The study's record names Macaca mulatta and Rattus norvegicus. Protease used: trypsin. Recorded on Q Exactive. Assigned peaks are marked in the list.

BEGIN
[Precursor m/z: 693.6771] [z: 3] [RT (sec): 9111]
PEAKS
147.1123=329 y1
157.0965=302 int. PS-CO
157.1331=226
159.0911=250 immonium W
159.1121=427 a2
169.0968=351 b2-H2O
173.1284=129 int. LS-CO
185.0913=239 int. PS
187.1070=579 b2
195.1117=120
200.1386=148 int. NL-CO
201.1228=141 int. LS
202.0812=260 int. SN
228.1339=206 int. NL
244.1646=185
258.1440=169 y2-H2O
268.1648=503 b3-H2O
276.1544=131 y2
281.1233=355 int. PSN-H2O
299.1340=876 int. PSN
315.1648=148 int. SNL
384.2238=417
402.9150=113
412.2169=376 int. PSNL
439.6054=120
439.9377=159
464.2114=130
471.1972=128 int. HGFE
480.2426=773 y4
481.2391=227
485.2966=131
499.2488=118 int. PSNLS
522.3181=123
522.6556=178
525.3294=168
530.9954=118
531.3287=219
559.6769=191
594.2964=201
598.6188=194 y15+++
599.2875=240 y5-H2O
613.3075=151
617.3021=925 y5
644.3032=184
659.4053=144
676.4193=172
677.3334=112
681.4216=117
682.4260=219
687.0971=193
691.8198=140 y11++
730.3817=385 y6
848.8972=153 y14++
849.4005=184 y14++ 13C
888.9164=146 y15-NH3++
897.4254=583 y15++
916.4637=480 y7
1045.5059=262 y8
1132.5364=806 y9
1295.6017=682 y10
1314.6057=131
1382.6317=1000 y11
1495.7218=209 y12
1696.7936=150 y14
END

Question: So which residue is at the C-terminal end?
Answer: Lysine, i.e. K.

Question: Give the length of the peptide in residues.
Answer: 18 residues long.

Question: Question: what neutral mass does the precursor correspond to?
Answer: By the relation M = (m/z − 1.00728) × 3, M is 2078.009 Da.

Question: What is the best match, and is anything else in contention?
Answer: {"VSVPSNLSYSEWLHGFEK": 0.99}